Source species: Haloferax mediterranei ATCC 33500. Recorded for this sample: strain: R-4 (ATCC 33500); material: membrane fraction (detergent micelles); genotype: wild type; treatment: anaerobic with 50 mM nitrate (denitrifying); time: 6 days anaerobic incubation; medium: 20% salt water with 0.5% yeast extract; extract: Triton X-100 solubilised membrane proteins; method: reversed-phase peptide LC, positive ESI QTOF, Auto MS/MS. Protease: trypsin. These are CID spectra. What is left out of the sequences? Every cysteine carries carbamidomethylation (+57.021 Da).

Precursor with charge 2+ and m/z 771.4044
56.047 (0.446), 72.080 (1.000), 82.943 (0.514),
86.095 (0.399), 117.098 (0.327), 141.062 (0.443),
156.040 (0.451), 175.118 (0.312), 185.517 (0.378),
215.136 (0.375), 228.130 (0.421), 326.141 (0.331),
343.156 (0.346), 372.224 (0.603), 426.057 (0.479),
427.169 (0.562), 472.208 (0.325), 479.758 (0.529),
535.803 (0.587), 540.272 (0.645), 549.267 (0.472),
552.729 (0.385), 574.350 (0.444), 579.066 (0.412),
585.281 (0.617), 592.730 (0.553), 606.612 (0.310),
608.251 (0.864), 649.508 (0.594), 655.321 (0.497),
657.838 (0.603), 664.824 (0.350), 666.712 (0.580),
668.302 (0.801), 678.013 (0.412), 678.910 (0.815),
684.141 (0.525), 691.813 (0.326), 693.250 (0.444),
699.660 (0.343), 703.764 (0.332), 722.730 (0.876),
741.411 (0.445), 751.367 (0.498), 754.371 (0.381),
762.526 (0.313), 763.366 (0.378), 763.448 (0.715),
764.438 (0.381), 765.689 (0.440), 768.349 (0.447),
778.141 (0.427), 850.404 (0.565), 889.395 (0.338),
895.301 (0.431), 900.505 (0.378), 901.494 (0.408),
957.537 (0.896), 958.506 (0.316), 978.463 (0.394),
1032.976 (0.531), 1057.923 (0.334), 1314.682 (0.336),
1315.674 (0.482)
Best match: VQDEIGHAQLLYR
Chance of being right: 0.99
PTMs: none | Formula: C68H108N20O21 | Bonds covered: 9 of 12 | Neutral mass: 1540.794 Da | Residues the ladder does not order: V1-Q2, L10-Y12
Fragment assignments: 72.080 -> imm(V); 957.537 -> y(8); 763.448 -> y(6); 585.281 -> b(5); 657.838 -> y(11)^2; 535.803 -> y(9)^2; 850.404 -> b(8); 228.130 -> b(2); 86.095 -> imm(L/I); 978.463 -> b(9); 900.505 -> y(7); 343.156 -> b(3); 1314.682 -> y(11); 326.141 -> b(3)-17; 472.208 -> b(4); 175.118 -> y(1)